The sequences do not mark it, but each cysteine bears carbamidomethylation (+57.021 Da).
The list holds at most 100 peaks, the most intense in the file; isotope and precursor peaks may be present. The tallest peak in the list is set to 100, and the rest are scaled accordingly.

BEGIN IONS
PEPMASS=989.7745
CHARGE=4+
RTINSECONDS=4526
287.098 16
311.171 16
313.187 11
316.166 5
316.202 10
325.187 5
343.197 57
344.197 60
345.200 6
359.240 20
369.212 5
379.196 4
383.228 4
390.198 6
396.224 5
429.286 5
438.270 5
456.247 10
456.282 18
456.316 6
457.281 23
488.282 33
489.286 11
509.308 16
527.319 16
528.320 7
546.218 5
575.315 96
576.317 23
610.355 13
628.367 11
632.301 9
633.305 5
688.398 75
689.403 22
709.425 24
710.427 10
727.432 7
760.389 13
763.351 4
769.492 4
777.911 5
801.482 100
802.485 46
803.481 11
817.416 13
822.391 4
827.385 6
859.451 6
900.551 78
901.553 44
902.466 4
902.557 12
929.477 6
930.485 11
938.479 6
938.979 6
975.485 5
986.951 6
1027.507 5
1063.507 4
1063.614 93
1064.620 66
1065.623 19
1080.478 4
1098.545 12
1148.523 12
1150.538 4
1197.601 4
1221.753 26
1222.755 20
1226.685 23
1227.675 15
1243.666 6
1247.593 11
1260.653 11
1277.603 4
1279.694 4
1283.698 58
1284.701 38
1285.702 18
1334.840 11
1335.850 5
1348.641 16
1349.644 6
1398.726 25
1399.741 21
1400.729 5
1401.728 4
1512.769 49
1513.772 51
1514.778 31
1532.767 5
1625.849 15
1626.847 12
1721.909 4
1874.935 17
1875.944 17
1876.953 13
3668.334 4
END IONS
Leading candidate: TLQLATVDSEGKPNVSYAPFVLLNDGYYVLISEIAR
Reliability: confident
Modified residues: none | Theoretical neutral mass: 3955.0619 Da | Error: +1.8 ppm | Explained intensity: 81% | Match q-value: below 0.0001 | Protein: Heme uptake and utilization protein HuvZ (huvZ, B6EN22) | Protein positions: 27-62 | Measured neutral mass: 3955.069 Da
Interpreted peaks: y3 359.24; y4 488.28; y5 575.32; y6 688.40; y7 801.48; y8 900.55; y9 1063.61; y10 1226.69; y11 1283.70; y12 1398.73; y13 1512.77; y14 1625.85; b3 343.20; b4 456.28; b5 527.32; b6 628.37; b7 727.43; b17(2+) 902.47; b18 1874.94; y15-NH3 1721.91; b3-H2O 325.19; b4-H2O 438.27; b5-H2O 509.31; b6-H2O 610.36; b7-H2O 709.43; NDG internal 287.10; PNV internal 311.17; QLA internal 313.19; APF internal 316.17; PFV internal 344.20; LLND internal 456.25; PFVL internal 457.28; PNVSYA internal 632.30; PFV internal 13C 345.20; y4 13C 489.29; b5 13C 528.32; y5 13C 576.32; PNVSYA internal 13C 633.31; y6 13C 689.40; b7-H2O 13C 710.43; y7 13C 802.49; y7 13C2 803.48; y8 13C 901.55; y8 13C2 902.56; y9 13C 1064.62; y9 13C2 1065.62; y11 13C 1284.70; y11 13C2 1285.70; y12 13C 1399.74; y13 13C 1513.77; y13 13C2 1514.78; y14 13C 1626.85; b18 13C 1875.94; b18 13C2 1876.95

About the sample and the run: Biological source: Aliivibrio salmonicida LFI1238. Conditions of this sample: strain: LFI1238; medium: minimal medium with 1% beta-chitin as sole carbon source; time: mid-exponential phase. Cleaved with trypsin. Instrument: Q Exactive, HCD.